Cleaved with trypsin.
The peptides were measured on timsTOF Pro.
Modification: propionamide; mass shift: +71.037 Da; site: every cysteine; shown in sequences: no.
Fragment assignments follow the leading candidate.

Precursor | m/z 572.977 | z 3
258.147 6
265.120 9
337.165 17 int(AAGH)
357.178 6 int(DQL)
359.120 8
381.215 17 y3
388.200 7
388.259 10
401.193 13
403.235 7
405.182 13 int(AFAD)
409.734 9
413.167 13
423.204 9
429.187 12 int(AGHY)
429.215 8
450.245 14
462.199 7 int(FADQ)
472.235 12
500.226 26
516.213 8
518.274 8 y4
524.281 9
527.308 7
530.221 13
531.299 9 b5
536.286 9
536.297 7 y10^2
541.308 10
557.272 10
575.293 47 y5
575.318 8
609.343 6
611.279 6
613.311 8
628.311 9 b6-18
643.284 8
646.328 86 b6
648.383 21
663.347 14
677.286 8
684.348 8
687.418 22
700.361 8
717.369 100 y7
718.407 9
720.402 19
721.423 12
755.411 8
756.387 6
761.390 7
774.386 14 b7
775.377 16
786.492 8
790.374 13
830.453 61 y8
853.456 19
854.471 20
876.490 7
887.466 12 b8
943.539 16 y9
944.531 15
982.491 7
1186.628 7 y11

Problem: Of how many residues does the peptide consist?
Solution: Residue count: 16.

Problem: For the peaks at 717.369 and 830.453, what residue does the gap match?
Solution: Spacing 113.084 -> leucine or isoleucine (L/I), residue mass 113.084.

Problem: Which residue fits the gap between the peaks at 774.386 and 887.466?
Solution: The separation is 113.080, consistent with leucine or isoleucine (L/I) at residue mass 113.084.

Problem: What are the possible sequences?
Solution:
- LQAFADQLIAAGHYAK (99%)